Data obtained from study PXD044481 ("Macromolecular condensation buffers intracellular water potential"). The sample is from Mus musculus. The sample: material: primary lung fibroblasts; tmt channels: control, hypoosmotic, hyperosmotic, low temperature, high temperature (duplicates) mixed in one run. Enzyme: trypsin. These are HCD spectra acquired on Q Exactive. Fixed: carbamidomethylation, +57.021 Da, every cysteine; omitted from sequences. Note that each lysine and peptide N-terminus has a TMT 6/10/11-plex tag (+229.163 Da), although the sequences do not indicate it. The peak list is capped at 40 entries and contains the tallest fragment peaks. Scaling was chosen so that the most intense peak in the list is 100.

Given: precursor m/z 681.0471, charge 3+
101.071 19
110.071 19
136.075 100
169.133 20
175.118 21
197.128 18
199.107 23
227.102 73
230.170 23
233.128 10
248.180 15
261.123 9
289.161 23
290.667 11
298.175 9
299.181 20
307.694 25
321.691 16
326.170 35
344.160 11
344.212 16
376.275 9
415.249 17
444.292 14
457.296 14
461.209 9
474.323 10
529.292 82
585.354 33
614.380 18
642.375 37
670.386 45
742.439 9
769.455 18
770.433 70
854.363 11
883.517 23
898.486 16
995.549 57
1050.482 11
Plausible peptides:
1. GQNIQLYPEVPEVLGR (99%)
Mods: only the fixed ones
Molecular formula: C89[13C]4H150N23[15N]O27
Precursor mass error: -0.6 ppm
Bond coverage: 10 of 15
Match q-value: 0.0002
Source protein: Magnesium-dependent phosphatase 1 (Mdp1, Q9D967)
Protein's organism: Mus musculus
Observed mass: 2040.119 Da
Stretches of unproven order: G1-Q2, P8-E9, P11-E12, V13-G15
Identified fragments: 136.08 -> imm(Y) | 529.29 -> b3 | 227.10 -> int(PE) | 770.43 -> b5 | 995.55 -> y9 | 670.39 -> y6 | 642.38 -> b4 | 326.17 -> int(PEV) | 199.11 -> int(PE-CO) | 883.52 -> b6 | 230.17 -> intact tag | 175.12 -> y1 | 169.13 -> int(VP-CO) | 101.07 -> imm(Q) | 769.46 -> y7 | 614.38 -> a4 | 197.13 -> int(VP) | 415.25 -> b2 | 444.29 -> y4 | 233.13 -> int(YP-CO) | 261.12 -> int(YP) | 742.44 -> a5